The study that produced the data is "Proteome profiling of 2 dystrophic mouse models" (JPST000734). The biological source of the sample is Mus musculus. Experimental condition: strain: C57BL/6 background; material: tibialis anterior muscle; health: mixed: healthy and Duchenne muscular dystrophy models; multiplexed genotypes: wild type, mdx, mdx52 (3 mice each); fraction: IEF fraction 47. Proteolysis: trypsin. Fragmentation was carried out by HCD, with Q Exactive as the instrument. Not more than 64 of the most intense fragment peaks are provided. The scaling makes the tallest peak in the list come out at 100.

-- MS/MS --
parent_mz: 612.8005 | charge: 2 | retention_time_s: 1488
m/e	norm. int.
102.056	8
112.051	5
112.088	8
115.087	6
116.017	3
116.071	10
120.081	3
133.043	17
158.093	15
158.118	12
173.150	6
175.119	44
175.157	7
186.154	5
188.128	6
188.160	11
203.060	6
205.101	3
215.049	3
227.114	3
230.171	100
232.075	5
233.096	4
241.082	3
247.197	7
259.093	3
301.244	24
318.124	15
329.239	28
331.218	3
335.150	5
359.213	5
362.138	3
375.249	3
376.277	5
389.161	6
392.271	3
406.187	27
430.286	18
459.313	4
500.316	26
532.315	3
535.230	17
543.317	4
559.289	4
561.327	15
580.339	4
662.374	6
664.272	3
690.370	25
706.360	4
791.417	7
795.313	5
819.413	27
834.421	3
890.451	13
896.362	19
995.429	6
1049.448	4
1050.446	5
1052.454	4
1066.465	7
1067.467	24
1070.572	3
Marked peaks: y1 at 175.119, y2 at 335.150, y3 at 406.187, y4 at 535.230, y5 at 664.272, y6 at 795.313, y7 at 896.362, b1 at 329.239, b2 at 430.286, b3 at 561.327, b4 at 690.370, b5 at 819.413, b6 at 890.451, y1-NH3 at 158.093, y2-NH3 at 318.124, y3-NH3 at 389.161, b3-H2O at 543.317, a1 at 301.244, a4 at 662.374, a5 at 791.417, int(TM-CO) at 205.101, int(AC[Carbamidomethyl]) at 232.075, int(TM) at 233.096, int(EE-H2O) at 241.082, int(EE) at 259.093, int(TME) at 362.138, immonium E at 102.056, immonium R-NH3 at 112.088, immonium C(cam) at 133.043, tag ion at 230.171
Candidates, best first: {"[TMT6plex]-VTMEEAC[Carbamidomethyl]R": "near certain, 99%"}
Mods: a TMT 6/10/11-plex tag on the N-terminus and carbamidomethylation on C7
Molecular formula: C46[13C]4H86N13[15N]O17S2
Monoisotopic mass: 1223.5841 Da
Explained intensity: 69%
Backbone bonds with an ion: 7 of 7
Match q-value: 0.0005
Protein match: Choline-phosphate cytidylyltransferase A (Pcyt1a, P49586)
Residues: 62-69
Measured neutral mass: 1223.586 Da
Residues the ladder does not order: none